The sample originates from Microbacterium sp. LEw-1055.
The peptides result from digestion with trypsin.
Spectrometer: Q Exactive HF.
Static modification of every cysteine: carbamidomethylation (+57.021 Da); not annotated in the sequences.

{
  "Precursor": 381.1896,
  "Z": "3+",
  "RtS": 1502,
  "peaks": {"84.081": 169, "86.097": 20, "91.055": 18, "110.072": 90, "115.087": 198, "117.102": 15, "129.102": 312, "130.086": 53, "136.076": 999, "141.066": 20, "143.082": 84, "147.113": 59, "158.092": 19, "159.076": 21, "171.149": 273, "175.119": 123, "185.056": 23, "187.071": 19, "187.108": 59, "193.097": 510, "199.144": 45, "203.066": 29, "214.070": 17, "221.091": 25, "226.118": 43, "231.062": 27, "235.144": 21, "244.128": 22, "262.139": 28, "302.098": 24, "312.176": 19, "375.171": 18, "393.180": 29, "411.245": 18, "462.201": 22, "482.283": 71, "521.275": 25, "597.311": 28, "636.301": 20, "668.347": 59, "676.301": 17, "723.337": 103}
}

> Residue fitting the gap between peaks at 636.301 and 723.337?
The residue matching the gap of 87.036 is serine (S), residue mass 87.032.

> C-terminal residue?
K = lysine.

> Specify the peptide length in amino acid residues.
10 amino acid residues.

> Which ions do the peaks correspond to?
m/z 84.08: imm. K-17
m/z 129.10: y1-18
m/z 130.09: y1-17
m/z 136.08: imm. Y
m/z 147.11: y1
m/z 171.15: VV-28 internal
m/z 185.06: SD-18 internal
m/z 187.11: VS internal
m/z 193.10: a2
m/z 199.14: VV internal
m/z 203.07: SD internal
m/z 221.09: b2
m/z 244.13: y2-18
m/z 262.14: y2
m/z 375.17: y3-18
m/z 393.18: y3
m/z 462.20: SDKM internal
m/z 521.28: y4
m/z 636.30: y5
m/z 723.34: y6

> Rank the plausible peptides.
1. GYVVSDKMDK	high
Apparently also in the isolation window: AADDVADAVHR/3 at m/z 380.52, with b2 143.08, y1 175.12, y2 312.18, y3 411.25, y4 482.28, y5 597.31, y6 668.35